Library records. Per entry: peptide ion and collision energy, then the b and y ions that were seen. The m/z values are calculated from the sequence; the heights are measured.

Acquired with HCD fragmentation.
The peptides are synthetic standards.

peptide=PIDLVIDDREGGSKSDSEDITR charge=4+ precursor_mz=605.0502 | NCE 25
175.119 2 y1
211.144 25 b2
276.167 1 y2
326.171 14 b3
389.251 4 y3
439.255 9 b4
461.709 1 y8(2+)
499.263 1 b14(3+)
504.278 4 y4
512.913 5 y14(3+)
519.285 1 b9(2+)
525.757 1 y9(2+)
528.274 1 b15(3+)
538.324 8 b5
551.255 58 y15(3+)
566.616 7 b16(3+)
583.806 1 b10(2+)
589.598 4 y16(3+)
595.627 1 b17(3+)
626.294 3 y12(2+)
627.292 27 y17(3+)
633.320 2 y5
638.641 1 b18(3+)
640.828 1 b12(2+)
651.408 2 b6
660.315 27 y18(3+)
676.983 2 b19(3+)
690.815 1 y13(2+)
698.010 15 y19(3+)
720.352 5 y6
736.352 100 y20(3+)
748.391 1 b14(2+)
766.435 7 b7
774.047 20 y21(3+)
835.379 2 y7
883.893 2 y16(2+)
922.411 3 y8
940.435 4 y17(2+)
989.969 1 y18(2+)

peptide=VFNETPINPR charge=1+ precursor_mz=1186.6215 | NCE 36
175.119 14 y1
272.172 60 y2
596.352 37 y5
697.399 100 y6

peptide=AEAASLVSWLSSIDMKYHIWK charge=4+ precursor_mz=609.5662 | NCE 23
201.087 47 b2
272.124 12 b3
507.603 9 y12(3+)
543.277 12 b6
598.640 15 y14(3+)
642.346 14 b7
660.842 12 y10(2+)
698.368 10 y17(3+)
704.358 67 y11(2+)
745.726 52 y19(3+)
746.398 15 y5
760.900 50 y12(2+)
853.940 21 y13(2+)
897.456 100 y14(2+)
946.990 34 y15(2+)
1047.048 16 y17(2+)

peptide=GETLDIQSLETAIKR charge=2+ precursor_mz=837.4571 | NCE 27
175.119 27 y1
187.071 12 b2
288.119 44 b3
303.214 15 y2
401.203 9 b4
416.298 10 y3
487.335 10 y4
516.230 32 b5
579.846 17 y10(2+)
588.383 20 y5
629.314 19 b6
637.359 24 y11(2+)
693.901 20 y12(2+)
717.425 37 y6
744.425 32 y13(2+)
757.373 7 b7
830.509 23 y7
917.541 80 y8
1045.600 100 y9
1158.684 40 y10
1273.711 53 y11
1371.700 4 b13
1386.795 10 y12

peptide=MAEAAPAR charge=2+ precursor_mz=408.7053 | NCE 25
175.119 26 y1
203.085 55 b2
332.127 19 b3
343.209 34 y3
414.246 37 y4
485.283 62 y5
614.326 100 y6
685.363 56 y7